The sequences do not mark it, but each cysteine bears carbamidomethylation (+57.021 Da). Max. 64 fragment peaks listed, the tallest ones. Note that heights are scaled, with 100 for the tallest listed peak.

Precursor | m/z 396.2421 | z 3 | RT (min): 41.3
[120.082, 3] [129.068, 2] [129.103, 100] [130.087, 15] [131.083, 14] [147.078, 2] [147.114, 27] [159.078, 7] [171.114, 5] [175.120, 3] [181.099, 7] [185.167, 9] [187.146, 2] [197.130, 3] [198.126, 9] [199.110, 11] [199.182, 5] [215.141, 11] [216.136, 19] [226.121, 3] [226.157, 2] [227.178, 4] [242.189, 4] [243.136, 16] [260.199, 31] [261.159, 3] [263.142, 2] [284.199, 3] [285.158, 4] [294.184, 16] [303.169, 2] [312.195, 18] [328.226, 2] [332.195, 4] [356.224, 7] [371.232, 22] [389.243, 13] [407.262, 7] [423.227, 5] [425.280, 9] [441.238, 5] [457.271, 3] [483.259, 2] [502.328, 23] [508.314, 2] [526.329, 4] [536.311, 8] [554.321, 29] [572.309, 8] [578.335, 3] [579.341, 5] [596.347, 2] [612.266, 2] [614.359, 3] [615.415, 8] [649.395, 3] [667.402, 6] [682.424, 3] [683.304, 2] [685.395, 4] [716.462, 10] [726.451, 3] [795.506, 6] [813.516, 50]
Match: ASSKPTIIEIK
Confidence: firm
PTMs: none
Elemental formula: C53H95N13O17
Matched intensity: 70%
Backbone bonds with an ion: 8 of 10
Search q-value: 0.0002
Neutral mass: 1185.704 Da
Order taken from the database: A1-S2, S3-K4
Assigned peaks:
129.10 → y1-H2O
130.09 → y1-NH3
131.08 → a2
147.11 → y1
159.08 → b2
242.19 → y2-H2O
260.20 → y2
285.16 → int(SSK-H2O)
294.18 → int(PTI-H2O)
303.17 → int(SSK)
312.20 → int(PTI)
328.23 → int(TII)
356.22 → int(IIE)
371.23 → y3-H2O
389.24 → y3
407.26 → y7^2
425.28 → int(PTII)
457.27 → int(TIIE)
502.33 → y4
554.32 → int(PTIIE)
572.31 → b6
615.42 → y5
685.40 → b7
716.46 → y6
795.51 → y7-H2O
813.52 → y7

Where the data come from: Digestion: trypsin. Note that the data were acquired on Orbitrap Fusion Lumos with HCD fragmentation.